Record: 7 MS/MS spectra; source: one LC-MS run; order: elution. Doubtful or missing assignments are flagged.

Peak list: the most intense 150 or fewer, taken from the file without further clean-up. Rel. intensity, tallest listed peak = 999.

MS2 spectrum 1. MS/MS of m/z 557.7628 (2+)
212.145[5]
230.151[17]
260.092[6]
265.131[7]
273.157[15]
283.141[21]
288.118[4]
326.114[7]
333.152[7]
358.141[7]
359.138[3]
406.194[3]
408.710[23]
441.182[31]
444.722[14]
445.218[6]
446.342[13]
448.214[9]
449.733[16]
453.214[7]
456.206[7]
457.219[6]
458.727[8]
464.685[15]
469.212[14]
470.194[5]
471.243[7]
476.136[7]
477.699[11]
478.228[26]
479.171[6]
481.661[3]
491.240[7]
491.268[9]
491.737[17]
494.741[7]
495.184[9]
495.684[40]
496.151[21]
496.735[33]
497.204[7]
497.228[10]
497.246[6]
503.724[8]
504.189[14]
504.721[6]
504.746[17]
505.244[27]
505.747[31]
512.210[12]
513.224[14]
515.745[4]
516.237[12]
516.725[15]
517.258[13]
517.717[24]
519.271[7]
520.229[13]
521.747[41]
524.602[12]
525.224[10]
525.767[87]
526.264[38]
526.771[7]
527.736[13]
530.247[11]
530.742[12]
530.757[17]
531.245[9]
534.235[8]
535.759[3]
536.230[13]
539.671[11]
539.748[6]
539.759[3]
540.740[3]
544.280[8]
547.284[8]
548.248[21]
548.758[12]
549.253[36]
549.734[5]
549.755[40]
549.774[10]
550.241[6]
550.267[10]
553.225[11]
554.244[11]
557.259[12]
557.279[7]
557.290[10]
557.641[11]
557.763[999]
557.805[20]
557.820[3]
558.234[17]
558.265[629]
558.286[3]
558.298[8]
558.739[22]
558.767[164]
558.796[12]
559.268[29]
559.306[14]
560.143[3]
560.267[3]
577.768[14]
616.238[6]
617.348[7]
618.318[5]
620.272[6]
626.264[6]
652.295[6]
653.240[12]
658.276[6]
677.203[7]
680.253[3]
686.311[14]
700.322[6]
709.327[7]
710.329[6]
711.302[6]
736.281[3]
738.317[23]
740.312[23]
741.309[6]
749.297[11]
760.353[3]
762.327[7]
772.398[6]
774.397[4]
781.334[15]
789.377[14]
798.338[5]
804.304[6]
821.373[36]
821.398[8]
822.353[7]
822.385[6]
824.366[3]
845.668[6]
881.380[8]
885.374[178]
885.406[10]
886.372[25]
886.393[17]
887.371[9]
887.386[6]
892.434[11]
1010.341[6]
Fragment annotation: no assignments
Candidate peptides: no reliable match

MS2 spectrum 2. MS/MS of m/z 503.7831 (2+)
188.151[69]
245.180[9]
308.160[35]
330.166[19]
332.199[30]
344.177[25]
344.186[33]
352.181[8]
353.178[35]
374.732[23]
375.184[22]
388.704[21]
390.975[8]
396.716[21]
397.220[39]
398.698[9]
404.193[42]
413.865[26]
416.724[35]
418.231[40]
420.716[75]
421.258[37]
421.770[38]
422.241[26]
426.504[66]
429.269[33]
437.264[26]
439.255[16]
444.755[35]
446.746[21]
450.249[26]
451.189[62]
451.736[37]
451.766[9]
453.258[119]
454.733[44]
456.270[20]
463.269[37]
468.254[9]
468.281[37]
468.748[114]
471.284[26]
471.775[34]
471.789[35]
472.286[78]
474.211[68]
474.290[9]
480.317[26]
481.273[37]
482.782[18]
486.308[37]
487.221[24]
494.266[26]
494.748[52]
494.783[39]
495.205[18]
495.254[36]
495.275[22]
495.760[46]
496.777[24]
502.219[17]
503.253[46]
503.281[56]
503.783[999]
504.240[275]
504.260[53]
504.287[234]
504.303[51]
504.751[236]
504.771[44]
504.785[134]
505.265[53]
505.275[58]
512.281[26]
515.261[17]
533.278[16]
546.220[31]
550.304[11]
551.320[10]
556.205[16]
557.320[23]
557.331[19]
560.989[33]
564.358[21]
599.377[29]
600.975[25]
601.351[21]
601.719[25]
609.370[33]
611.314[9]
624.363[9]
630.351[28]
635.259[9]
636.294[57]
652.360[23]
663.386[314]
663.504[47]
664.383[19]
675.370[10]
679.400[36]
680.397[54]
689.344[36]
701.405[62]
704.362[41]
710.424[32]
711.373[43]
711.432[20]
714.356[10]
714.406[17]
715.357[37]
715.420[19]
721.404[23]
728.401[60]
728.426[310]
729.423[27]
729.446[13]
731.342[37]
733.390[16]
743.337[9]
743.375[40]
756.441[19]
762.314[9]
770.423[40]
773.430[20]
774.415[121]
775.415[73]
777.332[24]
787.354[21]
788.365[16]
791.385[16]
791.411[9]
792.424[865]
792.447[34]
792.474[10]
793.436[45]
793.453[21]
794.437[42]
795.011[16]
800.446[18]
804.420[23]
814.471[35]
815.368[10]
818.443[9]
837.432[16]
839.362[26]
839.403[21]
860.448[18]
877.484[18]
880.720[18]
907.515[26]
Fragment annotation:
| m/z | ion |
|---|---|
| 422.241 | y(3) |
| 550.304 | y(4) |
| 663.386 | y(5) |
| 332.199 | y(5)^2 |
| 792.424 | y(6) |
| 396.716 | y(6)^2 |
| 453.258 | y(7)^2 |
| 344.186 | b(3) |
| 860.448 | b(7) |
| 533.278 | y(4)-17 |
| 728.426 | y(6)-64 |
| 774.415 | y(6)-18 |
| 421.258 | y(7)-64^2 |
| 439.255 | b(4)-18 |
| 714.356 | b(6)-18 |
| 494.783 | precursor-18^2 |
| 503.783 | precursor^2 |
| 404.193 | int(QM(+15.99)K) |
| 504.287 | precursor^2+i |
| 729.423 | y(6)-64+i |
| 775.415 | y(6)-18+i |
Candidate peptides:
1. TIELQM(+15.99)KK (prob. 50%)

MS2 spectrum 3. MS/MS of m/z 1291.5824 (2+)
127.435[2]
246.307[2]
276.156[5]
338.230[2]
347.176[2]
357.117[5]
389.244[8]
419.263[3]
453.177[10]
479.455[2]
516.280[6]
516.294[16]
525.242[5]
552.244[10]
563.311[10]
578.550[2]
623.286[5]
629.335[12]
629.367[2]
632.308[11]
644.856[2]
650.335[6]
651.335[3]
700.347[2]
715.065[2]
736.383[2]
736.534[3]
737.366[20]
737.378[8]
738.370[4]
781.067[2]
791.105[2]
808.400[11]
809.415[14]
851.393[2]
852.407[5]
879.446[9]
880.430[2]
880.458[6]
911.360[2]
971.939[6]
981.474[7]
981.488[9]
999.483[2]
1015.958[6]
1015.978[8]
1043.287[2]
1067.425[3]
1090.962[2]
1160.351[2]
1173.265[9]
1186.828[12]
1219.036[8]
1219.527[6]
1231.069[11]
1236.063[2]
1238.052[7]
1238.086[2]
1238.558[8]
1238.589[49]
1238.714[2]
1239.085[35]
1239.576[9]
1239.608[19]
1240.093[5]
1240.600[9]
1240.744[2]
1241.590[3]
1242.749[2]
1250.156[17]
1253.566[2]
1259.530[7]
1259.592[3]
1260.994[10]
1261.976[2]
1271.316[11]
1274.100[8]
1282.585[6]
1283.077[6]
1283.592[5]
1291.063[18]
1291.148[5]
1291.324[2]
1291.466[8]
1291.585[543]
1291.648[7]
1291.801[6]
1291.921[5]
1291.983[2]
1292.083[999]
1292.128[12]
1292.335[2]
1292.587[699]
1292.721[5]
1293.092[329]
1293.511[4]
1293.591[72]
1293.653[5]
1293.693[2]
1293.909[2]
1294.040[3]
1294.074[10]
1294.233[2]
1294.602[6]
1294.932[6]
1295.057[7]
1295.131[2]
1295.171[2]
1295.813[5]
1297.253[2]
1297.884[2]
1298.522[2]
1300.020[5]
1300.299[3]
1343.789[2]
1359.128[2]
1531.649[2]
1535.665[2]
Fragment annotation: no assignments
Candidate peptides: no confident match

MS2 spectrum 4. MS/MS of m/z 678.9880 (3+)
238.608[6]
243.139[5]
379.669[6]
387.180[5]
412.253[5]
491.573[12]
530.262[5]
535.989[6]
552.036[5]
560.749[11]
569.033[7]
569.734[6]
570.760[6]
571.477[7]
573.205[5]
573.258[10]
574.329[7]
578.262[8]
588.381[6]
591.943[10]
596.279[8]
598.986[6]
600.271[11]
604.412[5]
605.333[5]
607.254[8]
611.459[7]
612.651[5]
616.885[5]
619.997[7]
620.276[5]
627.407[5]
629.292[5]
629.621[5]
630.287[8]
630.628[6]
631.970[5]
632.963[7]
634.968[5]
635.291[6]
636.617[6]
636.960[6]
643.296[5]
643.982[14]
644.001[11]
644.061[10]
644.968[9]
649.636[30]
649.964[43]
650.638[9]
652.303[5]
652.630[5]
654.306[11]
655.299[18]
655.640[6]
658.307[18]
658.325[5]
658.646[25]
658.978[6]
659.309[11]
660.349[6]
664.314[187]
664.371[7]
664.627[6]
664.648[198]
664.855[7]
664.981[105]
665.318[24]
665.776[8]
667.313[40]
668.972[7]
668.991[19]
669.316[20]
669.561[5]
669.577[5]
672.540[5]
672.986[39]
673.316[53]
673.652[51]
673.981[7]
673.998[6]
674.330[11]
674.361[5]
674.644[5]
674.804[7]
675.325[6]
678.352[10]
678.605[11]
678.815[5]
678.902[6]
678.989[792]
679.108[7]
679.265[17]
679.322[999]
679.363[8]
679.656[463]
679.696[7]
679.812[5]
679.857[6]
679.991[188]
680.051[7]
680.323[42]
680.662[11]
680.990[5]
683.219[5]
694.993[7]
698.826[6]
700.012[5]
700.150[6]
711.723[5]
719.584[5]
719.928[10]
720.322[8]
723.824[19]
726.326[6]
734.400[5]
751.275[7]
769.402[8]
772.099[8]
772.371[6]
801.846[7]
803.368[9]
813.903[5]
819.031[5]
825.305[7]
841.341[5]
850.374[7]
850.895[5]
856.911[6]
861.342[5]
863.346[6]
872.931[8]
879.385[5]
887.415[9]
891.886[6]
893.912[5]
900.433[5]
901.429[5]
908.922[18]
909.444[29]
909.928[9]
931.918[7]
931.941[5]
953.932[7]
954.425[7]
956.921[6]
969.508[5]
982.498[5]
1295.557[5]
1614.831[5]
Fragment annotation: no assignments
Candidate peptides: no reliable match

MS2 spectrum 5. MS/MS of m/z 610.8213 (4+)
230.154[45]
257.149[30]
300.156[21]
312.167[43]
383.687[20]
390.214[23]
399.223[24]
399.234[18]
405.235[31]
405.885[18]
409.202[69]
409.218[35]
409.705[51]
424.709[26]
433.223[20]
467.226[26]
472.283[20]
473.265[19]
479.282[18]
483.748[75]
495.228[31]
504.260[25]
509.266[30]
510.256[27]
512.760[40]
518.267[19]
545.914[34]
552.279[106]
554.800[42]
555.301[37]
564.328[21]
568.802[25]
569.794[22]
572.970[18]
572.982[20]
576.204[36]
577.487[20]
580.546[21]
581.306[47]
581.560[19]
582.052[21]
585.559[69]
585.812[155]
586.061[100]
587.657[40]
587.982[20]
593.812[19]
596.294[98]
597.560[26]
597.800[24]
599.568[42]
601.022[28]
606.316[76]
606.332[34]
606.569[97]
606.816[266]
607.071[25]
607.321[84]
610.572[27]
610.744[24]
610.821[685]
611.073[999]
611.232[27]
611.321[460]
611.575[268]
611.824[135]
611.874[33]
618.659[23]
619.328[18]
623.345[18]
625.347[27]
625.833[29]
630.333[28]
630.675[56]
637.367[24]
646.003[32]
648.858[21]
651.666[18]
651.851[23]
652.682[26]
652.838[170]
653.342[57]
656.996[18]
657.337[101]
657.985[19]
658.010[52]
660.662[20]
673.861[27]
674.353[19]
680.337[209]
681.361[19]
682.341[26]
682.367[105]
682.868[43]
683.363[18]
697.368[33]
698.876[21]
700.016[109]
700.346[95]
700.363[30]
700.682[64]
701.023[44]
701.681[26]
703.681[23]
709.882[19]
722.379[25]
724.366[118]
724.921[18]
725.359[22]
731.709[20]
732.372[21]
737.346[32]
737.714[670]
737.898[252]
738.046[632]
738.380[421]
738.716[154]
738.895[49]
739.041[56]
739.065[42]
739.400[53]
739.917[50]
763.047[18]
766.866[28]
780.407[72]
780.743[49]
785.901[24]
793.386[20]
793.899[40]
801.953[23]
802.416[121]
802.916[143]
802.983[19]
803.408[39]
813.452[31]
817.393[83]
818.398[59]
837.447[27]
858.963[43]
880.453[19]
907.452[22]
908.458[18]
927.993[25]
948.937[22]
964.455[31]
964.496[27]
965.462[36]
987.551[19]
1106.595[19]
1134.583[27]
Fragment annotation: no assignments
Candidate peptides: none found

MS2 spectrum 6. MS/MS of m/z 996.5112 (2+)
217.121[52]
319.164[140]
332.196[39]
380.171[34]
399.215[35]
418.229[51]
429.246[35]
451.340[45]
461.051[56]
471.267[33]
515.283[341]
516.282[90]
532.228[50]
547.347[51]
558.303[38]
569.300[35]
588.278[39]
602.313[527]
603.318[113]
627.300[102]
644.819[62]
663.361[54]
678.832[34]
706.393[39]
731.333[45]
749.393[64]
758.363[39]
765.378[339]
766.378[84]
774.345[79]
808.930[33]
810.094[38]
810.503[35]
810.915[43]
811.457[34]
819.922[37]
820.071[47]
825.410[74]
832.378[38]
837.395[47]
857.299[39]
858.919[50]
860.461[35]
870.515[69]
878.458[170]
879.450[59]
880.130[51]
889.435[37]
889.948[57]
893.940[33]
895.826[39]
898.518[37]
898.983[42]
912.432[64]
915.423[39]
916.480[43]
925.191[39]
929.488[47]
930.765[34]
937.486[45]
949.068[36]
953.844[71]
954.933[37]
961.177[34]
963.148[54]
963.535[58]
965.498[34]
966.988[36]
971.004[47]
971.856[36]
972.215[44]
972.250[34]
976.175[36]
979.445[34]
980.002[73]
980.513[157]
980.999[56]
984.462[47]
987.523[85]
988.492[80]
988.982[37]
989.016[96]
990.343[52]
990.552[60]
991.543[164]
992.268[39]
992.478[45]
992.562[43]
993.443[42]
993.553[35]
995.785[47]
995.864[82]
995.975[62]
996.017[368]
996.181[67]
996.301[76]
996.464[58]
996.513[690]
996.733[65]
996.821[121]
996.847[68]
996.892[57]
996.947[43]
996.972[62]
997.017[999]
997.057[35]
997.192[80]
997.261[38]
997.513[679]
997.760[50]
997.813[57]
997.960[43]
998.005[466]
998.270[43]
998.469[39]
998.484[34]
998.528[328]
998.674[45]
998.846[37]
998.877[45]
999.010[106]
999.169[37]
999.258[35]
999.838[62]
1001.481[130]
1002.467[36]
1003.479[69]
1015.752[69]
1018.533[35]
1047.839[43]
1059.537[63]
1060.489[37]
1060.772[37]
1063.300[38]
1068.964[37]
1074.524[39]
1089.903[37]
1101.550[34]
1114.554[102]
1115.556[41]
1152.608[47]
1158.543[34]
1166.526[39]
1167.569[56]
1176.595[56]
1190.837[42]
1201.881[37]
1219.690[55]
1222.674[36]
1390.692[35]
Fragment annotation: no assignments
Candidate peptides: no confident match

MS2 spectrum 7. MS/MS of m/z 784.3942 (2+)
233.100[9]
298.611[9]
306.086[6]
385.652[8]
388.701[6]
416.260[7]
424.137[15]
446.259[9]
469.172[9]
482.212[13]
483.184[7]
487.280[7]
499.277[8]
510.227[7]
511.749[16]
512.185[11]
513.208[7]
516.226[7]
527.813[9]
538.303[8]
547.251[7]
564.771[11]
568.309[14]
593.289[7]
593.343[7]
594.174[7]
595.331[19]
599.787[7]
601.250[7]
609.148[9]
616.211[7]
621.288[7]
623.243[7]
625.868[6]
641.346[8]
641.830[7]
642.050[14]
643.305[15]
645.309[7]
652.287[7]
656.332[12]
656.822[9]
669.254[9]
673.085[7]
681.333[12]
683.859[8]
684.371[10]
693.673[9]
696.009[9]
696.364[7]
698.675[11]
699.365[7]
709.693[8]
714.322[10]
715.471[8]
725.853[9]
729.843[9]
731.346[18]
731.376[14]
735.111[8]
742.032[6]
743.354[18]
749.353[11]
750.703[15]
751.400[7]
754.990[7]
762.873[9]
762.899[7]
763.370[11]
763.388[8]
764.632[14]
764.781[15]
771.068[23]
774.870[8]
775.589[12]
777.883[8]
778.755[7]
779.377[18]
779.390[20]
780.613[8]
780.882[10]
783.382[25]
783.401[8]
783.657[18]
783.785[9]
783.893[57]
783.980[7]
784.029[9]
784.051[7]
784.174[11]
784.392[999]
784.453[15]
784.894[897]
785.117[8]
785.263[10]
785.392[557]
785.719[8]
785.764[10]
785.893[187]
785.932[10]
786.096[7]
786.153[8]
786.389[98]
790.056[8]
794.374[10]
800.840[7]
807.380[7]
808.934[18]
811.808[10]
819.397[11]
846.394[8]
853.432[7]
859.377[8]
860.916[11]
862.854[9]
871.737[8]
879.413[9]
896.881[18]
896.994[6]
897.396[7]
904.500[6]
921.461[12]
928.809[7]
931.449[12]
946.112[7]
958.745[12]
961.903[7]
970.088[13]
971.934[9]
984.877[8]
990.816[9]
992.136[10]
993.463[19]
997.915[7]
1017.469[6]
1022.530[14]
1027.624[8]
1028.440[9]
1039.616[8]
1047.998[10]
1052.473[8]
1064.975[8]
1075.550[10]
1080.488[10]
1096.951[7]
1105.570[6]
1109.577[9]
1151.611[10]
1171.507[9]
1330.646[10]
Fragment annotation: no assignments
Candidate peptides: no peptide assigned

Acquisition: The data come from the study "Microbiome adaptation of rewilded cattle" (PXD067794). Species of origin: Bos taurus. The sample: material: feces; setting: rewilded free-ranging herd, forest and coastal foraging; extract: microbial cell protein, in-gel tryptic digest. Proteins were digested with trypsin. Instrument for these spectra: timsTOF Pro.